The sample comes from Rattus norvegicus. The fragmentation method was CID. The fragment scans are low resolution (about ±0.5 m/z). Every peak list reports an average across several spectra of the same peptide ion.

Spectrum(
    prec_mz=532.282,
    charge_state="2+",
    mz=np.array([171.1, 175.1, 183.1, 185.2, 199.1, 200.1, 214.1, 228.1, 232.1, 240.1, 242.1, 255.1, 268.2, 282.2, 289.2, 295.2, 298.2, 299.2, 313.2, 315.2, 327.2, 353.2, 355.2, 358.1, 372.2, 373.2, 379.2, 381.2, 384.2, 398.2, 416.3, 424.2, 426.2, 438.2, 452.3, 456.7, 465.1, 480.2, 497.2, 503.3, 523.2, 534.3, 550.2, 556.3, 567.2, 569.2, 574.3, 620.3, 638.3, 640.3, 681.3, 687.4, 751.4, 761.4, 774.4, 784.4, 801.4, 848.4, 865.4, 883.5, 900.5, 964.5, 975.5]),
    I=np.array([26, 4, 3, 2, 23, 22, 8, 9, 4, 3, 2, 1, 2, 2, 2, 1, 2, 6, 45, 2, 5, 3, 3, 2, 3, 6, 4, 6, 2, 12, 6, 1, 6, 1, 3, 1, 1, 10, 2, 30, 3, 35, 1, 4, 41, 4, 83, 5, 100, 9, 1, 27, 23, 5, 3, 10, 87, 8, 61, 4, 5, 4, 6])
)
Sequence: VVNIASTM[Oxidation]GR (0.99)
PTMs: oxidation on M8
Chemical formula: C43H78N14O15S
Monoisotopic mass: 1062.5492 Da
Source protein: Retinol dehydrogenase 7 (Rdh7, P55006)
Taxon: Rattus norvegicus
Residues the ladder does not order: none
Peak labels: 175.1 y1+; 232.1 y2+; 379.2 y3+; 480.2 y4+; 567.2 y5+; 638.3 y6+; 751.4 y7+; 865.4 y8+; 964.5 y9+; 199.1 b2+; 313.2 b3+; 426.2 b4+; 497.2 b5+; 214.1 y2-H2O+; 550.2 y5-NH3+; 620.3 y6-H2O+; 848.4 y8-NH3+; 295.2 b3-H2O+; 171.1 a2+; 398.2 a4+; 556.3 a6+; 523.2 precursor-H2O++